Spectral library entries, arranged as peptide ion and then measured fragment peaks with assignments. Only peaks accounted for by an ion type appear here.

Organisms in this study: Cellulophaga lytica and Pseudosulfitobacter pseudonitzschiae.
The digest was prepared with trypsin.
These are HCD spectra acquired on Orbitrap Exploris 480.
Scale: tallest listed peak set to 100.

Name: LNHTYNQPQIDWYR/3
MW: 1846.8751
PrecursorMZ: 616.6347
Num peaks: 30
101.0709 16 Imm-Q
110.0712 11 Imm-H
136.0755 15 Imm-Y
175.1188 14 y1
198.1241 7 QP-CO internal
226.1187 36 QP internal
338.1846 12 y2
363.6622 9 b6-NH3²⁺
365.1939 12 b3
372.1772 14 b6²⁺
427.6961 12 b7-NH3²⁺
436.2080 14 b7²⁺
454.2285 7 PQID internal
466.2413 13 b4
480.7315 18 y7-NH3²⁺
484.7337 11 b8²⁺
489.2453 53 y7²⁺
524.2621 55 y3
611.2954 11 b5-H2O
629.3060 17 b5
639.2883 83 y4
726.3201 8 b6-NH3
743.3467 33 b6
752.3729 100 y5
853.4011 9 b7-H2O
854.3830 17 b7-NH3
863.4046 27 y6-NH3
871.4058 47 b7
880.4305 37 y6
977.4849 88 y7
Estimated probability: 99%

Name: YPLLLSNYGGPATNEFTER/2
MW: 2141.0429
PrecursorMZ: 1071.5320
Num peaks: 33
136.0755 9 Imm-Y
175.1190 12 y1
183.1487 10 PL-CO internal
211.1442 21 PL internal
233.1288 16 a2
261.1233 29 b2
324.2282 44 PLL internal
374.2076 51 b3
405.2094 10 y3
437.3126 25 PLLL internal
459.2977 30 a4
487.2916 47 b4
552.2774 12 y4
572.3809 22 a5
600.3752 24 b5
669.3959 7 b6-H2O
687.4117 6 b6
784.4264 7 b7-NH3
795.3638 12 y6
801.4540 11 b7
896.4111 12 y7
936.5208 6 a8
964.5150 9 b8
990.0033 9 y18²⁺
990.5030 12 y18²⁺ M+1
1064.5009 32 y9
1121.5214 31 y10
1178.5446 100 y11
1341.6082 37 y12
1455.6523 32 y13
1542.6827 70 y14
1655.7742 32 y15
1768.8540 10 y16
Estimated probability: 99%

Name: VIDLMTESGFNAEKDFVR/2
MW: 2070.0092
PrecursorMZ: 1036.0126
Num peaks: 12
175.1194 25 y1
185.1651 29 a2
213.1598 23 b2
328.1867 100 b3
413.2791 24 a4
421.2562 28 y3
441.2715 34 b4
978.5037 22 y8
1182.5841 32 y10
1183.5924 40 y10 M+1
1269.6250 43 y11
1499.7125 34 y13
Estimated probability: 99%

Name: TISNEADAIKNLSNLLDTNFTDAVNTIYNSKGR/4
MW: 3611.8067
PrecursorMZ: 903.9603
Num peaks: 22
187.1443 100 a2
200.1398 9 NL-CO internal
215.1394 26 b2
228.1350 12 NL internal
331.1261 9 SNE internal
545.2667 10 b5
719.8684 16 y13²⁺
724.3763 23 y6
793.4050 16 y14²⁺
837.4631 11 y7
850.4235 11 y15²⁺
900.9603 20 y16²⁺
938.5032 9 y8
958.4633 35 y17²⁺
1015.0107 27 y18²⁺
1052.5511 29 y9
1071.5552 9 y19²⁺
1133.5695 28 y31³⁺
1151.6161 14 y10
1172.0814 9 y21²⁺
1337.6829 10 y12
1438.7411 12 y13
Estimated probability: 99%